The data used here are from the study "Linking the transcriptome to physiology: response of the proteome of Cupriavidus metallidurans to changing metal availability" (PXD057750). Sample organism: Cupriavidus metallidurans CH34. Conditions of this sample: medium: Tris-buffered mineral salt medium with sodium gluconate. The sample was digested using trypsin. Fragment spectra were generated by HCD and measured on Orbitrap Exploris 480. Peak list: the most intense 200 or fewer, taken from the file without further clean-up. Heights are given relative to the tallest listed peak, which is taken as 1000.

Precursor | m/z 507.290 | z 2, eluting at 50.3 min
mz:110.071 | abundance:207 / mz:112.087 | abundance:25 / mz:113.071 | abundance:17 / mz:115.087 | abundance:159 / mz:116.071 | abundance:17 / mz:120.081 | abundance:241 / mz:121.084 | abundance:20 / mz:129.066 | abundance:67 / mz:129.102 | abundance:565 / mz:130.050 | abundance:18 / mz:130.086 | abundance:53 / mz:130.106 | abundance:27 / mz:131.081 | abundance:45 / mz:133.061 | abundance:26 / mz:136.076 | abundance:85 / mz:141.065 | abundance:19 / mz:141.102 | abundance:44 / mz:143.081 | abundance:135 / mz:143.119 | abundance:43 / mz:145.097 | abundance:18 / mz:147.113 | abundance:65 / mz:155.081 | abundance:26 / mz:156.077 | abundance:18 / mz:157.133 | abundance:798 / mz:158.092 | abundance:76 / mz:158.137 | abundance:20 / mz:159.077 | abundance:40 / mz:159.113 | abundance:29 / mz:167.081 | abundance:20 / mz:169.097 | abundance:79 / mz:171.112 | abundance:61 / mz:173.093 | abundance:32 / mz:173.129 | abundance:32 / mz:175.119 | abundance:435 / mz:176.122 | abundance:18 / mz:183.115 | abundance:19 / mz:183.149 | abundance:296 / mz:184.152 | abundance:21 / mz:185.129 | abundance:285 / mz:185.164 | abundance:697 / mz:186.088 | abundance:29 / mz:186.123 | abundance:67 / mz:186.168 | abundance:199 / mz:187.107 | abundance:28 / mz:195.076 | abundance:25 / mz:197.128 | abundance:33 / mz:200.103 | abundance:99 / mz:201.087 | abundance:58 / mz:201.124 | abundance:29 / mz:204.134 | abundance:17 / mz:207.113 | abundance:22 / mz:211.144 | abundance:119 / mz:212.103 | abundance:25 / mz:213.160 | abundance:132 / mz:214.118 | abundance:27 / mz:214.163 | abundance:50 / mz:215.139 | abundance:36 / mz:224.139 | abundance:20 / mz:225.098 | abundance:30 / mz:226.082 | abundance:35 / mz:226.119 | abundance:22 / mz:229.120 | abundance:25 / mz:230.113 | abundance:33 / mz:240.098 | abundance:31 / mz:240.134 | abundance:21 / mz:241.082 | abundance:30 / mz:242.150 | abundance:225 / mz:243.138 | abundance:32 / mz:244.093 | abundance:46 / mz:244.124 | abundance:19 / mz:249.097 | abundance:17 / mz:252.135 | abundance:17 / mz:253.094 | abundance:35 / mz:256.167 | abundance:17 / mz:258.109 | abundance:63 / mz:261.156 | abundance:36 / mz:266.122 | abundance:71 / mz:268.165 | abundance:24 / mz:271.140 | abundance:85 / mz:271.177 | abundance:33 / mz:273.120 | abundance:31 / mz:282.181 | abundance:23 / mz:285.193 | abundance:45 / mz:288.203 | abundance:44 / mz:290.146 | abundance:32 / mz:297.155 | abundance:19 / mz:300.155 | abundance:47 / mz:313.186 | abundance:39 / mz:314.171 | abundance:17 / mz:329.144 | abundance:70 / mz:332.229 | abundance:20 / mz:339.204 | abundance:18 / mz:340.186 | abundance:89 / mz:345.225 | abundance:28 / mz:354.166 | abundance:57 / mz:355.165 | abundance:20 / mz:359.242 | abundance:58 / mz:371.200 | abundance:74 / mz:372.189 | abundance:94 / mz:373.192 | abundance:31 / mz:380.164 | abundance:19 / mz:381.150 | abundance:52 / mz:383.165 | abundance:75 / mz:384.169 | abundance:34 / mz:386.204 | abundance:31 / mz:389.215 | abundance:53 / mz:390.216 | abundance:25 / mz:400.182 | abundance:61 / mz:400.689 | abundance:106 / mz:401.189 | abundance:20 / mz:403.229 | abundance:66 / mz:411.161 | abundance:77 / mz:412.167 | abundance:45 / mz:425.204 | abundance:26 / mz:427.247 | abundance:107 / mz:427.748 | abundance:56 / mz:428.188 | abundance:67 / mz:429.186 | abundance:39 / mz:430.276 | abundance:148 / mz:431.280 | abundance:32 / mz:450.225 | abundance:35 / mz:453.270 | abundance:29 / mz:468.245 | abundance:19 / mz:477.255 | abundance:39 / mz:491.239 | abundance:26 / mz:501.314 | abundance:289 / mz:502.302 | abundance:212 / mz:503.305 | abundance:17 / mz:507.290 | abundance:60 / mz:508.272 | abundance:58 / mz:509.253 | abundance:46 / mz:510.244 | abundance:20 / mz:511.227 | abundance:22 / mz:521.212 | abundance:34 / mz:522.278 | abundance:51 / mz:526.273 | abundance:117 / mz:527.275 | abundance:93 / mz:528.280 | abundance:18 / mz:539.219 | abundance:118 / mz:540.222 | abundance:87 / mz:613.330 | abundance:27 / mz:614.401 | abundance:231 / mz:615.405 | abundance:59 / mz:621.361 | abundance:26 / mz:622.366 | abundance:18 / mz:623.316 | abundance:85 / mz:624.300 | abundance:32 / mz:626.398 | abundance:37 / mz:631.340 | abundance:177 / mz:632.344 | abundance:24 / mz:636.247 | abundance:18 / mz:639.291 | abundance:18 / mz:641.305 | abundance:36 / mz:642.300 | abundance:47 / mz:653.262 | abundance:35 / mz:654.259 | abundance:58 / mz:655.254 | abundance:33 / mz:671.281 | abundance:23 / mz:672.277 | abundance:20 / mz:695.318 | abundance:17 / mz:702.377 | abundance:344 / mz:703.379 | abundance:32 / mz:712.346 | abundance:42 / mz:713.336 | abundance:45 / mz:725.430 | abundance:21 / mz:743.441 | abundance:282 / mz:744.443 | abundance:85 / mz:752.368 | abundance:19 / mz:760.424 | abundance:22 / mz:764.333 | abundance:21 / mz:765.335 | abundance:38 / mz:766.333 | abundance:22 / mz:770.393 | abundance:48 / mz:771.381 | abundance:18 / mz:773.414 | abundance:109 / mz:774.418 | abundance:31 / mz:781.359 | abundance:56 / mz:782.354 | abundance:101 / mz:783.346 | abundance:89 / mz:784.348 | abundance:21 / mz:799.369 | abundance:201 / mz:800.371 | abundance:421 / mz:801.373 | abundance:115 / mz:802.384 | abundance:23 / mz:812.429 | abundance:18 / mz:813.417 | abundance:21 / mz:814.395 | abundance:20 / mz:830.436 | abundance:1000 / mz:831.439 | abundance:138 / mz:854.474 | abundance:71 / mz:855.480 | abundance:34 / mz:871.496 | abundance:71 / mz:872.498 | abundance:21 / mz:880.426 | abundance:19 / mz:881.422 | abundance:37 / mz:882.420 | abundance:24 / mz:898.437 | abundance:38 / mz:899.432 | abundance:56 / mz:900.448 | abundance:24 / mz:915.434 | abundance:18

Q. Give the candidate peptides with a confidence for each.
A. AAQELAAALR
Probability correct: 0.99

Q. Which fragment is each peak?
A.
ion	m/z
imm(R-NH3)	112.087
a2	115.087
b2	143.081
y1-NH3	158.092
y1	175.119
y1+i	176.122
b3	271.140
y2-NH3	271.177
y2	288.203
y3	359.242
a4	372.189
a4+i	373.192
b4	400.182
b4+i	401.189
y8-H2O(2+)	427.247
y8-H2O(2+)+i	427.748
y4	430.276
y4+i	431.280
y5	501.314
prec(2+)	507.290
y6	614.401
y6+i	615.405
y7-H2O	725.430
y7	743.441
y7+i	744.443
y8-NH3	854.474
y8-NH3+i	855.480
y8	871.496
y8+i	872.498
Probable co-eluting peptide: ALGAAEVIDR, charge 2, m/z 507.78; its peaks: b2 185.129, b3 242.150, y2 290.146, b4 313.186, y3 403.229, y5 631.340, y6 702.377, y7 773.414, y8 830.436